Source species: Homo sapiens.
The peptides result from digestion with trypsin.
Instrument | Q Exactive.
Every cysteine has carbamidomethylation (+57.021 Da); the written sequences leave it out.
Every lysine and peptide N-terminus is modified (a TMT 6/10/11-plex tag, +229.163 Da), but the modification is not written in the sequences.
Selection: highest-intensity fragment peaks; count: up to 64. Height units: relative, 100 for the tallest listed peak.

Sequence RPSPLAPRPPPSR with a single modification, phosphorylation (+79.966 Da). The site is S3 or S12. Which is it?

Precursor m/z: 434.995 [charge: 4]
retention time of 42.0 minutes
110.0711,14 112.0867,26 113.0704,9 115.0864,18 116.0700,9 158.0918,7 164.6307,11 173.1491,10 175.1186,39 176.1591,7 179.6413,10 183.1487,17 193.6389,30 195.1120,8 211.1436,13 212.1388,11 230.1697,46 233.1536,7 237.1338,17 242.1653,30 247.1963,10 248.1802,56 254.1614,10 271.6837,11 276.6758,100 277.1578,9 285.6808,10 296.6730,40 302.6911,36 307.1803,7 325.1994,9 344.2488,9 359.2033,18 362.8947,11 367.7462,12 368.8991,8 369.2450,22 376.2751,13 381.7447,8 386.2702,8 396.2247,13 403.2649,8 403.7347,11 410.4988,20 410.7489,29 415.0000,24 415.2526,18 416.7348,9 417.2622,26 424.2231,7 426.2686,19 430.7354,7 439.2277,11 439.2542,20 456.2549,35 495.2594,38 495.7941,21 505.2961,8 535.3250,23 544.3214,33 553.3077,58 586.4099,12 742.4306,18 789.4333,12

The modification lies on S3, hence RPS[Phospho]PLAPRPPPSR. Supporting ion data: y4 at 456.2549, y10++ at 544.3214 and y5 at 553.3077. Fit: S3, not S12.

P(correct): 0.99
Peak assignments:
mz,ion
112.09,imm(R-NH3)
158.09,y1-NH3
175.12,y1
183.15,int(PL-CO)
193.64,b1++
195.11,int(PP)
211.14,int(PL)
230.17,intact tag
242.17,b2++
254.16,int(PR)
276.68,b3-H3PO4++
277.16,y5++
325.20,b4-H3PO4++
359.20,y3
381.74,b5-H3PO4++
386.27,b1
403.73,y7++
410.50,p-H3PO4++++
410.75,p-H3PO4++++ iso1
417.26,b6-H3PO4++
430.74,b5++
439.23,y4-NH3
439.25,y8++
456.25,y4
495.79,y9++
544.32,y10++
553.31,y5
789.43,y7-NH3